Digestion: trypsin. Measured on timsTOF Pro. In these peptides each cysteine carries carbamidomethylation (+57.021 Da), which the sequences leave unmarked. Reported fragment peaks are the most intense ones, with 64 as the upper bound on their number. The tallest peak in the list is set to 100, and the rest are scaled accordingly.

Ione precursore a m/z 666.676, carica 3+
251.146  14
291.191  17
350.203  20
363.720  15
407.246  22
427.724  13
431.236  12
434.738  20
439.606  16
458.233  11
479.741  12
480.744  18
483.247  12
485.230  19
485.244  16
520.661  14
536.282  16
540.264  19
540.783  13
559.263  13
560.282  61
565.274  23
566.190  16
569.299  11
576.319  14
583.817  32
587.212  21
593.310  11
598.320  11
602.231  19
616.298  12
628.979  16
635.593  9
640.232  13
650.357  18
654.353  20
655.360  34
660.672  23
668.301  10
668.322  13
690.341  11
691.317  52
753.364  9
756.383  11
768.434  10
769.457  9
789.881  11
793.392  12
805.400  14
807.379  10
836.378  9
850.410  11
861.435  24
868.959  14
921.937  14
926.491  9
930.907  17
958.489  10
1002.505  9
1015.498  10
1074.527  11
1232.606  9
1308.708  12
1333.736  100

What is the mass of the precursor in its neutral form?
1997.006 Da, from (m/z − 1.00728) × 3.

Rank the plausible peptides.
VRDNVIATGGGPGLMEAANR
Est. probability: 99%
Other contenders: -

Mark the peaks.
  560.28 y5
  691.32 y6
  861.44 y8
  565.27 y12++
  660.67 precursor-H2O+++
  654.35 b14++
  485.24 b4
  805.40 y17-H2O++
  479.74 y9++
  431.24 y4
  569.30 b12++
  768.43 b7
  958.49 y9
  1015.50 y10
  926.49 b9

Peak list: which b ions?
b4, b7, b9, b12 and b14.

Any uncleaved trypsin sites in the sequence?
n = 1; after R2.

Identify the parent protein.
Cytokinin riboside 5'-monophosphate phosphoribohydrolase (CCNA_00853, A0A0H3C6P1), residues 100 to 119.